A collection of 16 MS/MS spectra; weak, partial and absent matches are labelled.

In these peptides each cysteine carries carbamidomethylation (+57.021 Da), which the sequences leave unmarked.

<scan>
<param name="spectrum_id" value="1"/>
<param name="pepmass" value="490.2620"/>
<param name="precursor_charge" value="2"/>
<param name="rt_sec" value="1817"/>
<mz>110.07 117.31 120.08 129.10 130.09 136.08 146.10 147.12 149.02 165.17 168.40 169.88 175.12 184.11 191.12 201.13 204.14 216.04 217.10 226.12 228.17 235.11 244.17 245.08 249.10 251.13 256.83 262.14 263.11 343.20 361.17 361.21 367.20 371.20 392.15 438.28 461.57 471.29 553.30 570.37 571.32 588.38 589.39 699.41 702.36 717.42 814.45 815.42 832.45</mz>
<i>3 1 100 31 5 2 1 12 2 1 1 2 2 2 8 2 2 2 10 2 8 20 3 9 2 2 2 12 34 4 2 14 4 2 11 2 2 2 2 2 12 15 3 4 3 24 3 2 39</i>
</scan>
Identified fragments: 120.08 = imm. F, 832.45 = y7+, 263.11 = b2+, 129.10 = y1-H2O+, 717.42 = y6+, 235.11 = a2+, 588.38 = y5+, 361.21 = y3+, 147.12 = y1+, 262.14 = y2+, 392.15 = b3+, 245.08 = int. DE, 228.17 = int. VK, 130.09 = y1-NH3+, 343.20 = y3-H2O+, 699.41 = y6-H2O+, 814.45 = y7-H2O+, 570.37 = y5-H2O+, 815.42 = y7-NH3+, 471.29 = y4-H2O+
Matches: {"FDEVKVDK": 0.99}
Explained intensity: 80% | Stretches of unproven order: V4-K5

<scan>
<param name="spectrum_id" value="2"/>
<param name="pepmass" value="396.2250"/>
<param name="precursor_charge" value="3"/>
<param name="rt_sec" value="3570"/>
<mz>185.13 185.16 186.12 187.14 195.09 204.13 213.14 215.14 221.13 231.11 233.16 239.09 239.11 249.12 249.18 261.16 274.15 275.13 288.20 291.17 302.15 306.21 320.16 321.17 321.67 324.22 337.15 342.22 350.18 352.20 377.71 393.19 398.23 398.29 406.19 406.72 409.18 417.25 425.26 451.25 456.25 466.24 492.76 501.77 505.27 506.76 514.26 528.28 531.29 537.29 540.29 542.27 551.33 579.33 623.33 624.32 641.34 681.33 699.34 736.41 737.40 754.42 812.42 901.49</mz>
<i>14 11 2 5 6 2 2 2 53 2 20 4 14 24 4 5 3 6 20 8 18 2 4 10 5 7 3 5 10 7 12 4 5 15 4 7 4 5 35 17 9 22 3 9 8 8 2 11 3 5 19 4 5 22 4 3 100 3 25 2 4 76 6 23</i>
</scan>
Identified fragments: 641.34 = y5+, 754.42 = y6+, 221.13 = int. TF-CO, 425.26 = y3+, 249.12 = int. TF, 901.49 = y7+, 233.16 = int. FI-CO, 288.20 = y2+, 540.29 = y4+, 302.15 = int. ATF-H2O, 451.25 = y7++, 185.13 = b2+, 377.71 = y6++, 528.28 = y9-H2O++, 321.17 = y5++, 501.77 = y8++, 537.29 = y9++, 187.14 = int. IT-CO, 261.16 = int. FI, 623.33 = y5-H2O+, 320.16 = int. ATF, 624.32 = y5-NH3+, 492.76 = y8-H2O++, 736.41 = y6-H2O+, 231.11 = int. TF-H2O, 215.14 = int. IT, 213.14 = y3++
Matches: {"IATFITDHIR": 0.99}
Explained intensity: 65% | Stretches of unproven order: I9-R10

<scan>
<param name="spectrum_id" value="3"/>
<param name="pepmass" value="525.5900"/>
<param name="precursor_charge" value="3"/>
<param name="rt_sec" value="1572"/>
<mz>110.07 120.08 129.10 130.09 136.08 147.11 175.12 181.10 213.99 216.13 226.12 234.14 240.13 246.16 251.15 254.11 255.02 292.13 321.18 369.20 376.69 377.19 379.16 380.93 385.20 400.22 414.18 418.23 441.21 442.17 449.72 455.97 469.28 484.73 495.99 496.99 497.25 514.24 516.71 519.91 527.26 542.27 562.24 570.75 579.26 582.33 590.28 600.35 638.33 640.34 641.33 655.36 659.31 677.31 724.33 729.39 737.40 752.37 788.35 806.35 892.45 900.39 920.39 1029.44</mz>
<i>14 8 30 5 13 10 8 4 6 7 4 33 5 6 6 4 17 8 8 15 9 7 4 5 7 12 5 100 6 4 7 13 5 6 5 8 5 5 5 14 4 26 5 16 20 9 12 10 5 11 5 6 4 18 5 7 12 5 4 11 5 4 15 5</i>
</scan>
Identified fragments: 418.23 = y4+, 234.14 = y2+, 129.10 = y1-H2O+, 542.27 = b4+, 579.26 = b10++, 677.31 = y7+, 570.75 = b10-NH3++, 920.39 = y9+, 110.07 = imm. H, 519.91 = parent-NH3+++, 400.22 = y4-H2O+, 590.28 = y6+, 806.35 = y8+, 147.11 = y1+, 376.69 = b6-NH3++, 120.08 = imm. F, 321.18 = y3+, 449.72 = b7++, 385.20 = b6++, 216.13 = y2-H2O+, 441.21 = b7-NH3++, 251.15 = int. HL, 655.36 = b5+, 484.73 = b8-NH3++, 414.18 = int. EFH, 638.33 = b5-NH3+, 130.09 = y1-NH3+, 752.37 = b6-NH3+, 240.13 = b2-H2O+, 788.35 = y8-H2O+, 527.26 = int. EFHL, 659.31 = y12++
Matches: {"KEFHLNESGDPSSK": 0.90}
Explained intensity: 66% | Stretches of unproven order: K1-E2, F3-H4, G9-D10

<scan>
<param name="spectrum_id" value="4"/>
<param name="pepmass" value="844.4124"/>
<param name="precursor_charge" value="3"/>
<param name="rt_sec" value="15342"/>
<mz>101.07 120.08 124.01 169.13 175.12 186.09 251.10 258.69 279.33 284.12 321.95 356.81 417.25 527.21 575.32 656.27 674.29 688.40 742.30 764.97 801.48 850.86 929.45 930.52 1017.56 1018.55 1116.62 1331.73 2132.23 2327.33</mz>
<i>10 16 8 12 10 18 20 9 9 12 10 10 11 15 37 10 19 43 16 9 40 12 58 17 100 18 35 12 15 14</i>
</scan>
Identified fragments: 1017.56 = y9+, 929.45 = y17++, 688.40 = y6+, 801.48 = y7+, 575.32 = y5+, 1116.62 = y10+, 674.29 = b7+, 186.09 = b2+, 930.52 = y8+, 1331.73 = y12+, 284.12 = int. PGE, 417.25 = y3+, 175.12 = y1+, 656.27 = b7-H2O+, 101.07 = imm. Q
Matches: {"GQLCSGAPGEQDSQVSEILSALER": 0.90}
Explained intensity: 69% | Stretches of unproven order: G1-Q2, L3-A7, P8-D12, S13-Q14, S20-A21, L22-E23

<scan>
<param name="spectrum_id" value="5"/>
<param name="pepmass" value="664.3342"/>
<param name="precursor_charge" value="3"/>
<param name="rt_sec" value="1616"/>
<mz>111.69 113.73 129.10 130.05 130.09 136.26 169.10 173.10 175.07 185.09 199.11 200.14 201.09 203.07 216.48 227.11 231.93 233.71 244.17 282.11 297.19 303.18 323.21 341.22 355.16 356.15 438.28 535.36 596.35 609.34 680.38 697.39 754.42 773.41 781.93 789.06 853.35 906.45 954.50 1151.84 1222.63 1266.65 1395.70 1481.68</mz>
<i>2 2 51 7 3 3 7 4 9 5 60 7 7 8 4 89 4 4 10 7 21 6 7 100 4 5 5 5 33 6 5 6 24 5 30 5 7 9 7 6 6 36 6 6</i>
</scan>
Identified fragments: 341.22 = y3+, 227.11 = int. PE, 199.11 = int. TP, 129.10 = y1-H2O+, 1266.65 = y13+, 596.35 = y6+, 781.93 = y16++, 754.42 = y8+, 297.19 = int. PAK, 244.17 = y2+, 175.07 = a2+, 203.07 = b2+, 200.14 = int. AK, 954.50 = y10+, 282.11 = b3-H2O+, 169.10 = int. PA, 201.09 = int. AE, 323.21 = y3-H2O+, 609.34 = int. PAKPSQ, 697.39 = y7+, 680.38 = y7-NH3+, 773.41 = y16-NH3++, 185.09 = int. SP, 173.10 = int. AE-CO, 130.09 = y1-NH3+
Matches: {"DSPEPAKPSQAEGTPGTPPK": 0.90}
Explained intensity: 85% | Stretches of unproven order: D1-S2, P3-E4, P5-K7, P8-Q10, A11-E12, P15-T17, P19-K20

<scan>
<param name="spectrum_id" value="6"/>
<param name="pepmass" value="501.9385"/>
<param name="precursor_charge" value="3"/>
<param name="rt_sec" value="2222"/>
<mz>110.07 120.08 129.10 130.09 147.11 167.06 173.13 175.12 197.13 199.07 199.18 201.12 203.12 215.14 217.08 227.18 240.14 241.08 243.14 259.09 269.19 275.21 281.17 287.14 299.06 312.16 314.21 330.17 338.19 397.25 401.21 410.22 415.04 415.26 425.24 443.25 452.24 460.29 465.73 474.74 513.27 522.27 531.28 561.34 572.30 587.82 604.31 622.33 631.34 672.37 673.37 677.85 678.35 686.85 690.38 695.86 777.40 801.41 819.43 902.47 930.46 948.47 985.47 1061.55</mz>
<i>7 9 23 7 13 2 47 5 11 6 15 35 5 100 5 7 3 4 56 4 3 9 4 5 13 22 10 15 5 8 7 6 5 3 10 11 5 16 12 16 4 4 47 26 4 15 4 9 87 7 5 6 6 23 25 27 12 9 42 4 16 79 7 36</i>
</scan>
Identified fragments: 215.14 = a2+, 631.34 = y11++, 948.47 = y8+, 243.14 = b2+, 531.28 = y9++, 173.13 = int. SL-CO, 819.43 = y7+, 1061.55 = y9+, 201.12 = int. SL, 695.86 = y12++, 561.34 = y5+, 690.38 = y6+, 129.10 = y1-H2O+, 686.85 = y12-H2O++, 312.16 = b3-H2O+, 930.46 = y8-H2O+, 460.29 = y4+, 474.74 = y8++, 330.17 = b3+, 199.18 = int. LI-CO, 587.82 = y10++, 147.11 = y1+, 465.73 = y8-H2O++, 443.25 = b4+, 314.21 = int. SLI, 425.24 = b4-H2O+, 275.21 = y2+, 622.33 = y11-H2O++, 801.41 = y7-H2O+, 130.09 = y1-NH3+, 672.37 = y6-H2O+, 227.18 = int. LI, 401.21 = y7-H2O++, 199.07 = int. ES-H2O, 410.22 = y7++, 217.08 = int. ES, 287.14 = int. TGQ, 259.09 = int. EE, 241.08 = int. EE-H2O, 281.17 = y5++, 522.27 = y9-H2O++
Matches: {"LESLIEEETGQKK": 0.99}
Explained intensity: 87% | Stretches of unproven order: G10-Q11

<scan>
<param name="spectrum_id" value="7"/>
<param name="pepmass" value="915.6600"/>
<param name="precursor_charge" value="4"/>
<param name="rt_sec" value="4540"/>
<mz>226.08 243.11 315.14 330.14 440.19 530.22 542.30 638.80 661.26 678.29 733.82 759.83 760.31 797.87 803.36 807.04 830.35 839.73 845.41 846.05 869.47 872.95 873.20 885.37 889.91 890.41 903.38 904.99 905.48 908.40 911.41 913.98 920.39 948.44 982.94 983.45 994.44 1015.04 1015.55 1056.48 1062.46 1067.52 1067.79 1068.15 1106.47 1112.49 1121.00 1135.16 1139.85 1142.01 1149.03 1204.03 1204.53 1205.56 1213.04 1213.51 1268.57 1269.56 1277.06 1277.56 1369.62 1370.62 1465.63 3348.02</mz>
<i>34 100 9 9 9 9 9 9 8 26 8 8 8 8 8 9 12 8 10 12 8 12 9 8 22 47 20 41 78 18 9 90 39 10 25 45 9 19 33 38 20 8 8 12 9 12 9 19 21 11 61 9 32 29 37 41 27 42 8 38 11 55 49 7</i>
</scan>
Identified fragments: 243.11 = b2+, 1149.03 = y18++, 1465.63 = y11+, 890.41 = y14++ M+1, 983.45 = y15++ M+1, 920.39 = b8+, 1277.56 = y20++ M+1, 1056.48 = y16++, 1213.04 = y19++, 226.08 = b2-NH3+, 1204.53 = y19-NH3++, 1268.57 = y20-NH3++, 678.29 = b6+, 982.94 = y15++, 889.91 = y14++, 830.35 = y6+, 530.22 = y4+, 1106.47 = b9+, 440.19 = b4-H2O+, 1204.03 = y19-H2O++, 330.14 = b3+, 994.44 = y23+++, 1277.06 = y20++, 661.26 = b6-NH3+
Matches: {"NQSQGYNQWQQGQFWGQKPWSQHYHQGYY picked at isotope +1": 0.55, "NQSQGYNQWQ[+0.9840]QGQFWGQKPWSQHYHQGYY": 0.30, "another sequence or form": 0.15}

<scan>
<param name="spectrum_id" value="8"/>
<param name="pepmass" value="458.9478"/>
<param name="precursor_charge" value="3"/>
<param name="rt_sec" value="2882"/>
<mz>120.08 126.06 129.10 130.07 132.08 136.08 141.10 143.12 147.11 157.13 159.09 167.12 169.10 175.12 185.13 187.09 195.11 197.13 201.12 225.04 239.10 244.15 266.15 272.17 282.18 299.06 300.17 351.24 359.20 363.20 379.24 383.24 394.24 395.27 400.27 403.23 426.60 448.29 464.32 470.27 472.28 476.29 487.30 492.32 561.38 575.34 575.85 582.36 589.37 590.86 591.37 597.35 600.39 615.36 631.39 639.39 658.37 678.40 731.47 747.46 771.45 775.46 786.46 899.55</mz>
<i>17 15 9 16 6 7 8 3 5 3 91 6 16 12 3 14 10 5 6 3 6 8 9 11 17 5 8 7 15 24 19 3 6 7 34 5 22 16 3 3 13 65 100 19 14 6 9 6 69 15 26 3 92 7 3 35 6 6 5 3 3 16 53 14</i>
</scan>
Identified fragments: 487.30 = y4+, 600.39 = y5+, 159.09 = imm. W, 589.37 = b6+, 476.29 = b5+, 786.46 = y6+, 639.39 = y11++, 400.27 = y3+, 363.20 = b4+, 426.60 = y11+++, 492.32 = int. PPAIL, 379.24 = int. PPAI, 282.18 = int. PAI, 448.29 = a5+, 775.46 = b7+, 169.10 = int. PA, 590.86 = y10++, 561.38 = a6+, 899.55 = y7+, 272.17 = int. LW-CO, 195.11 = b2+, 129.10 = y1-H2O+, 266.15 = int. PPA, 244.15 = y4++, 141.10 = int. PA-CO, 300.17 = int. LW, 395.27 = int. PAIL, 678.40 = int. PPAILW, 201.12 = int. LS, 167.12 = a2+, 147.11 = y1+, 157.13 = int. AI-CO, 470.27 = y4-NH3+, 747.46 = a7+, 185.13 = int. AI, 383.24 = y3-NH3+
Matches: {"PPPAILWLSPRK": 0.99}
Explained intensity: 78% | Stretches of unproven order: P3-A4, P10-R11

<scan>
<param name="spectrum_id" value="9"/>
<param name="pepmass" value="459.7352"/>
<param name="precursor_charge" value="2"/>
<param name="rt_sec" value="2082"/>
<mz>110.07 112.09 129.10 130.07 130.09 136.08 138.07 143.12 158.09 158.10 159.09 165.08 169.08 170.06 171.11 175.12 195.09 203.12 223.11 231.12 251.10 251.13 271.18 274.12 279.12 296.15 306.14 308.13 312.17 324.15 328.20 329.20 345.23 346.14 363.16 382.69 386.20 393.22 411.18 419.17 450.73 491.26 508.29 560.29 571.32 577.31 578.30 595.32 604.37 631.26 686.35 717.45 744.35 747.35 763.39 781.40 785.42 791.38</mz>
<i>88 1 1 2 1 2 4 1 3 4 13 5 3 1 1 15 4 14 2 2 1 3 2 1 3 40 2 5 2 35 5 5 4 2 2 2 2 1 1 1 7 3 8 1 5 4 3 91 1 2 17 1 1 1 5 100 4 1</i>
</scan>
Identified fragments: 781.40 = y6+, 595.32 = y5+, 110.07 = imm. H, 296.15 = a2+, 324.15 = b2+, 175.12 = y1+, 159.09 = imm. W, 508.29 = y4+, 450.73 = parent-H2O++, 763.39 = y6-H2O+, 328.20 = y3-NH3+, 308.13 = int. SYG, 577.31 = y5-H2O+, 345.23 = y3+, 578.30 = y5-NH3+, 491.26 = y4-NH3+, 158.09 = y1-NH3+, 631.26 = b5+, 382.69 = y6-NH3++, 136.08 = imm. Y, 223.11 = int. SY-CO, 271.18 = y2-NH3+, 306.14 = b2-H2O+, 251.10 = int. SY, 171.11 = int. GL, 274.12 = int. WS, 143.12 = int. GL-CO, 411.18 = b3+, 744.35 = b6+, 112.09 = imm. R-NH3
Matches: {"HWSYGLR": 0.99}
Explained intensity: 82% | Stretches of unproven order: none

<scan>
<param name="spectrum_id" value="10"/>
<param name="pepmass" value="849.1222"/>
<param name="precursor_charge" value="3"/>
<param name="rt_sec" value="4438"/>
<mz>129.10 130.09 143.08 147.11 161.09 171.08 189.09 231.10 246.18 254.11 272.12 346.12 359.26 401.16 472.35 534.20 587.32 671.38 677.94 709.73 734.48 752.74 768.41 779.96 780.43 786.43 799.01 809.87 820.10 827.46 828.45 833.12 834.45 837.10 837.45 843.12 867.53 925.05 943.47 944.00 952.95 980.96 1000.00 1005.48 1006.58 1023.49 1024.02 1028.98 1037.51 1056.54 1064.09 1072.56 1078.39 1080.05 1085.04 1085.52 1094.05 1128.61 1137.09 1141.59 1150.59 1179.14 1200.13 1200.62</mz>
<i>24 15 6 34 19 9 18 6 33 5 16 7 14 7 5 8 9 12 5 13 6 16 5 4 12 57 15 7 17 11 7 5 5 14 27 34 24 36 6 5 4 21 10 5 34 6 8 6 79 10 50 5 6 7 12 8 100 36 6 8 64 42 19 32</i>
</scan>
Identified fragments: 1094.05 = b20++, 1037.51 = b19++, 1150.59 = b21++, 786.43 = y21+++, 1064.09 = y19++, 1179.14 = y21++, 1128.61 = y20++, 925.05 = y17++, 147.11 = y1+, 1006.58 = y18++, 843.12 = parent-H2O+++, 246.18 = y2+, 1200.62 = b22++ M+1, 867.53 = y16++, 129.10 = y1-H2O+, 980.96 = b18++, 1200.13 = b22++, 161.09 = a2+, 189.09 = b2+, 820.10 = y22+++, 272.12 = b3-H2O+, 752.74 = y20+++, 130.09 = y1-NH3+, 799.01 = y15++, 359.26 = y3+, 1085.04 = b20-H2O++, 171.08 = b2-H2O+, 1085.52 = b20-NH3++, 534.20 = b5+, 1141.59 = b21-H2O++, 809.87 = b14++, 346.12 = int. TED, 401.16 = b4-H2O+, 734.48 = y14++, 231.10 = int. TE, 1028.98 = b19-NH3++, 1078.39 = b9+, 677.94 = y13++
Matches: {"STTEDYDHEITGLRVSVGLLLVK": 0.99}
Explained intensity: 81% | Stretches of unproven order: T11-R14, V15-G18

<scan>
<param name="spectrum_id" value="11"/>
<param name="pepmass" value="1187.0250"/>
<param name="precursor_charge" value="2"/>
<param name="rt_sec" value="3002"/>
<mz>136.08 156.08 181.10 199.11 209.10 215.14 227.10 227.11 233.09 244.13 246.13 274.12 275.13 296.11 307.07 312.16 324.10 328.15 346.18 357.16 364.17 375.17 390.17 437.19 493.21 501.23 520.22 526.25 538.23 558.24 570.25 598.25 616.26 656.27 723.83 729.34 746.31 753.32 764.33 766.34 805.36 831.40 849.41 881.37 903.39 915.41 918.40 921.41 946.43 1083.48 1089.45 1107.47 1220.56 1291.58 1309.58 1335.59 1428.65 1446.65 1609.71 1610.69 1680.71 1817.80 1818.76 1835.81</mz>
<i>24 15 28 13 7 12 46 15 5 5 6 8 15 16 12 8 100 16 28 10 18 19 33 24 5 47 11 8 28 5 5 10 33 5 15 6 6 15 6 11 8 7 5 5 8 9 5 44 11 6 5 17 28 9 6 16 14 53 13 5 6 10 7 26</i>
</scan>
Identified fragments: 324.10 = b2+, 1446.65 = y13+, 501.23 = y4+, 227.10 = int. PE, 921.41 = y8+, 616.26 = y5+, 390.17 = int. PEY, 181.10 = int. TP-H2O, 538.23 = b4+, 1220.56 = y11+, 1835.81 = y16+, 136.08 = imm. Y, 437.19 = b3+, 375.17 = int. CLT, 364.17 = y3+, 1107.47 = y10+, 296.11 = a2+, 328.15 = int. TPE, 275.13 = int. HH, 156.08 = y1+, 723.83 = y13++, 227.11 = y2+, 753.32 = y6+, 1428.65 = y13-H2O+, 199.11 = int. TP, 1609.71 = y14+, 215.14 = int. LT, 520.22 = b4-H2O+, 1817.80 = y16-H2O+, 357.16 = int. CLT-H2O, 805.36 = y14++, 274.12 = int. CL, 526.25 = int. PELGE, 209.10 = y2-H2O+, 729.34 = int. PEYPEL, 746.31 = b6-H2O+, 246.13 = int. CL-CO, 764.33 = b6+, 918.40 = y16++, 558.24 = int. PAHN[+0.9840]H
Matches: {"YCLTPEYPELGEPAHN[+0.9840]HHAH": 0.99}
Explained intensity: 80% | Stretches of unproven order: Y1-C2, P5-E6, P8-E9, G11-E12, P13-A14

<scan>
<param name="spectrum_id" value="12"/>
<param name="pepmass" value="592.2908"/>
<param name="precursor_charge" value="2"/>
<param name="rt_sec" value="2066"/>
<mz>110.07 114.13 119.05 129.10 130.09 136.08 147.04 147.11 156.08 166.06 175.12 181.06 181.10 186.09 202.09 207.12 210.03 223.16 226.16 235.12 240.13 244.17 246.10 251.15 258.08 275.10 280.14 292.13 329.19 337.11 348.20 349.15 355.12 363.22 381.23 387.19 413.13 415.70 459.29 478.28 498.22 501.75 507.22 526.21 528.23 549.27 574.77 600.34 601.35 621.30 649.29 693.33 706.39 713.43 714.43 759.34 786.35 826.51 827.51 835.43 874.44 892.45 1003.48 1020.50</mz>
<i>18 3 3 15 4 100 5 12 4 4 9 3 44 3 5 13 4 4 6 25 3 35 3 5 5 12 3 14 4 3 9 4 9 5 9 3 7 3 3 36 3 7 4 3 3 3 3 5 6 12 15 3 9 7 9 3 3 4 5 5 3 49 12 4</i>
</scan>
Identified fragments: 136.08 = imm. Y, 892.45 = y8+, 478.28 = y4+, 244.17 = y2+, 235.12 = int. PH, 110.07 = imm. H, 129.10 = y1-H2O+, 292.13 = b2+, 207.12 = int. PH-CO, 1003.48 = y9-NH3+, 275.10 = b2-NH3+, 147.11 = y1+, 381.23 = y3+, 348.20 = int. LPH, 706.39 = y6+, 501.75 = y9-H2O++, 226.16 = y2-H2O+, 363.22 = y3-H2O+, 835.43 = y7+, 130.09 = y1-NH3+, 349.15 = b3+, 1020.50 = y9+, 874.44 = y8-H2O+, 186.09 = int. QG
Matches: {"YQGEDLPHPK": 0.99}
Explained intensity: 63% | Stretches of unproven order: D5-L6

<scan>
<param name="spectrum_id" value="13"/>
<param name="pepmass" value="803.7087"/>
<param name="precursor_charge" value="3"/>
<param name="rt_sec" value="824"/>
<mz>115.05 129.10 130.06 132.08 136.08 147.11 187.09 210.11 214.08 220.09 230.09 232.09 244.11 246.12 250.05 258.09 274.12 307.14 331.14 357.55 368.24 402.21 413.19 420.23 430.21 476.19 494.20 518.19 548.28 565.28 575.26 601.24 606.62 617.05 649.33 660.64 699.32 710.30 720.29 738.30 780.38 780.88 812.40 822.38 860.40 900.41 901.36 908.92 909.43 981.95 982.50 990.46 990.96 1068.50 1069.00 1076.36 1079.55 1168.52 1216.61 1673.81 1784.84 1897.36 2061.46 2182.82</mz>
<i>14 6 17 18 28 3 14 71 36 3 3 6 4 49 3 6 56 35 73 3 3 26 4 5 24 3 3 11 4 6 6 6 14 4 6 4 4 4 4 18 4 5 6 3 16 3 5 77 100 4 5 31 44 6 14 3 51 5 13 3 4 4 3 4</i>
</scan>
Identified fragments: 909.43 = y16++ M+1, 908.92 = y16++, 331.14 = b3+, 274.12 = b2+, 1079.55 = y9+, 246.12 = a2+, 990.96 = y17++ M+1, 307.14 = y2+, 990.46 = y17++, 136.08 = imm. Y, 402.21 = a4+, 430.21 = b4+, 860.40 = y15++, 1069.00 = y19++ M+1, 1216.61 = y10+, 258.09 = int. PC, 649.33 = y5+, 575.26 = b5-H2O+, 601.24 = int. PCGSAQ, 129.10 = y1-H2O+, 1068.50 = y19++, 812.40 = y6+, 982.50 = y8+, 420.23 = y3+, 780.88 = y14++ M+1, 244.11 = int. WG, 548.28 = y4+, 780.38 = y14++, 900.41 = y16-NH3++, 147.11 = y1+, 230.09 = int. PC-CO
Matches: {"SWGVYPCGSAQHPAVYTQICK": 0.99}
Explained intensity: 70% | Stretches of unproven order: S1-W2, G8-Q11, A14-V15

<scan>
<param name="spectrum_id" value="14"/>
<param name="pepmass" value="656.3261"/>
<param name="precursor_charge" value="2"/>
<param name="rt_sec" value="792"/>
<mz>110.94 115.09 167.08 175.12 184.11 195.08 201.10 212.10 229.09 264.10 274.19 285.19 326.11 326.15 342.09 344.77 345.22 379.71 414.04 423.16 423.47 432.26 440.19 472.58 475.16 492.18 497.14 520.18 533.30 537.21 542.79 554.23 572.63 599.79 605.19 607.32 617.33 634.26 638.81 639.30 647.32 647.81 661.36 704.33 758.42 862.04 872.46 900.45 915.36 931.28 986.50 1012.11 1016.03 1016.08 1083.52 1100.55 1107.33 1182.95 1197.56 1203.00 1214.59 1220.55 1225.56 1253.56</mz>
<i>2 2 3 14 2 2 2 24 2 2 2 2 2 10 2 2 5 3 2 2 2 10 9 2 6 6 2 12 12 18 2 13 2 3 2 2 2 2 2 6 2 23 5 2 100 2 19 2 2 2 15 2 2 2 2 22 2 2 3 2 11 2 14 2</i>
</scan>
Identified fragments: 758.42 = y7+, 212.10 = b2+, 647.81 = parent-NH3++, 1100.55 = y10+, 872.46 = y8+, 537.21 = b5-NH3+, 986.50 = y9+, 175.12 = y1+, 554.23 = b5+, 533.30 = y5+, 1214.59 = y11+, 432.26 = y4+, 326.15 = b3+, 440.19 = b4+, 345.22 = y3+, 661.36 = y6+, 379.71 = y7++, 1197.56 = y11-NH3+, 1083.52 = y10-NH3+, 423.16 = b4-NH3+, 229.09 = int. NN, 195.08 = b2-NH3+, 647.32 = parent-H2O++, 634.26 = b6-NH3+, 184.11 = a2+, 274.19 = y2+, 201.10 = int. NN-CO
Matches: {"PNNNNPQTSAVR": 0.99}
Explained intensity: 76% | Stretches of unproven order: none

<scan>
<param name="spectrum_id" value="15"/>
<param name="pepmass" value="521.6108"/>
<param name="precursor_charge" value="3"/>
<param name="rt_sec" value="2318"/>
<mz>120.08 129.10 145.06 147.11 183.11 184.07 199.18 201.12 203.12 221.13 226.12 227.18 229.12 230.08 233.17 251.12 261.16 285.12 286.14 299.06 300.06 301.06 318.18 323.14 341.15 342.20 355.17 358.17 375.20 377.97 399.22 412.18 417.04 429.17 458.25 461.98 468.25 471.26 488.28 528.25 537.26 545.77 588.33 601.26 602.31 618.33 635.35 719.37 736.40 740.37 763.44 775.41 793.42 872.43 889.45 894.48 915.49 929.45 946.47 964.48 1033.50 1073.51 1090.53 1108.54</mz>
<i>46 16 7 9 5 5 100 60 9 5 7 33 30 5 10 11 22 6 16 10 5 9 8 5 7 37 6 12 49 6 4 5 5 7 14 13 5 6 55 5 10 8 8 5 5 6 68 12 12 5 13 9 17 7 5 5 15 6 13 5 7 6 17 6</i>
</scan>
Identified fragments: 199.18 = a2+, 635.35 = y5+, 201.12 = int. ID-CO, 488.28 = y4+, 375.20 = y3+, 120.08 = imm. F, 342.20 = b3+, 227.18 = b2+, 229.12 = int. ID, 261.16 = y2+, 1090.53 = y11-H2O+, 793.42 = y7+, 129.10 = y1-H2O+, 286.14 = int. DLG, 946.47 = y9-H2O+, 736.40 = y6+, 719.37 = y6-NH3+, 358.17 = y3-NH3+, 147.11 = y1+, 775.41 = y7-H2O+, 545.77 = y11-H2O++, 318.18 = y5++, 1033.50 = y10-H2O+, 145.06 = int. GS, 471.26 = y4-NH3+, 1108.54 = y11+, 618.33 = y5-NH3+, 964.48 = y9+, 889.45 = y8-H2O+, 602.31 = y12-H2O++, 399.22 = int. IDLG
Matches: {"IIDLGSGNGTFLNNK": 0.99}
Explained intensity: 74% | Stretches of unproven order: G5-S6, G7-N8

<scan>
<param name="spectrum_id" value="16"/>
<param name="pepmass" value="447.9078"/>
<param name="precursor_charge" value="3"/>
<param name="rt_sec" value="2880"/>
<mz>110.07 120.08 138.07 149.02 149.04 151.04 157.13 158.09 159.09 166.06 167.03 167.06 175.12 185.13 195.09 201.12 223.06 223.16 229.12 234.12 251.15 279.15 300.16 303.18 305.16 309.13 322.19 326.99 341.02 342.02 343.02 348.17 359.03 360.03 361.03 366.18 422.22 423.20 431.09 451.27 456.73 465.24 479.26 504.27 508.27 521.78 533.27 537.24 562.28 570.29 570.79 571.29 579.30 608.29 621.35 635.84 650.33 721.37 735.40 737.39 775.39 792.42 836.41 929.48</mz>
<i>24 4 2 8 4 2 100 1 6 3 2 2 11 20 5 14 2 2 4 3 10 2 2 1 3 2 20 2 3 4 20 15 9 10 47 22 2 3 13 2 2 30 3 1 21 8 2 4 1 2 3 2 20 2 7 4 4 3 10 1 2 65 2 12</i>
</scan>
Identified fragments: 157.13 = a2+, 792.42 = y6+, 465.24 = y7++, 110.07 = imm. H, 366.18 = int. DIH, 508.27 = y3+, 579.30 = y9++, 185.13 = b2+, 322.19 = y2+, 201.12 = int. LD-CO, 929.48 = y7+, 175.12 = y1+, 251.15 = int. IH, 735.40 = y5+, 521.78 = y8++, 621.35 = y4+, 159.09 = imm. W, 195.09 = int. HG, 635.84 = y10++, 120.08 = imm. F, 229.12 = int. LD, 305.16 = y2-NH3+, 479.26 = int. LDIH, 423.20 = int. DIHG, 721.37 = b7+, 775.39 = y6-NH3+, 300.16 = b3+, 422.22 = int. IHGN, 456.73 = y7-NH3++, 570.29 = y9-H2O++, 309.13 = int. HGN, 223.16 = int. IH-CO, 158.09 = y1-NH3+
Matches: {"ALDIHGNLWFR": 0.99}
Explained intensity: 72% | Stretches of unproven order: none

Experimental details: The sample under study is from Homo sapiens. Peptides were fragmented with HCD.